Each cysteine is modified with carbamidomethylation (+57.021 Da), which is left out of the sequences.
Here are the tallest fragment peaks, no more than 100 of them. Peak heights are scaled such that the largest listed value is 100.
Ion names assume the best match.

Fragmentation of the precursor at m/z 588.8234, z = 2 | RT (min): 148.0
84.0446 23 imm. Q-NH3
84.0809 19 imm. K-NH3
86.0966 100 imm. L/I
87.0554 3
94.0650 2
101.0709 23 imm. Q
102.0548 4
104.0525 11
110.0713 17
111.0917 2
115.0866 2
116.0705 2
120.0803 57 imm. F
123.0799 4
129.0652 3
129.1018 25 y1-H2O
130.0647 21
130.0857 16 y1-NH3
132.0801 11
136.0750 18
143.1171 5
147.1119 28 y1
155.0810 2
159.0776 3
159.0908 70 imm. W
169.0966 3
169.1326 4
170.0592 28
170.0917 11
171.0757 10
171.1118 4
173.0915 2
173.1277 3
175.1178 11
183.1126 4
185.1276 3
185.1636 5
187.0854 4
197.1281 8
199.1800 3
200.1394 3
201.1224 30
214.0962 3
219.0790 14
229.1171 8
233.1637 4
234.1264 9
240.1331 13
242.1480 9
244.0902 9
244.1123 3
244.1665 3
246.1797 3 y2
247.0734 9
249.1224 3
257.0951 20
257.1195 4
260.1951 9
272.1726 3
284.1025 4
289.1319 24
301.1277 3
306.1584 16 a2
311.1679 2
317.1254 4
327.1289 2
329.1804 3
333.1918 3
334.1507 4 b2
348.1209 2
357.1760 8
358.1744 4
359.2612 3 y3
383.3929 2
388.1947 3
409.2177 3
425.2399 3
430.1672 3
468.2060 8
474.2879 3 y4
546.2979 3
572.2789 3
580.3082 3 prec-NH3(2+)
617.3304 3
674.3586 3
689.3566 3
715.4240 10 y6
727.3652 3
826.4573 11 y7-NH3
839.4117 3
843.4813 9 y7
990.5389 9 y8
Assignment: WFQLQDLVK (99%)
Modified residues: none | Elemental formula: C57H85N13O14 | Precursor error: -1.4 ppm | Intensity explained: 48% | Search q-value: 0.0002

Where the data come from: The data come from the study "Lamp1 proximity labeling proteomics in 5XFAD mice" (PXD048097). The sample comes from Mus musculus. Digestion of the proteins employed trypsin. MS instrument: Q Exactive | fragmentation: HCD.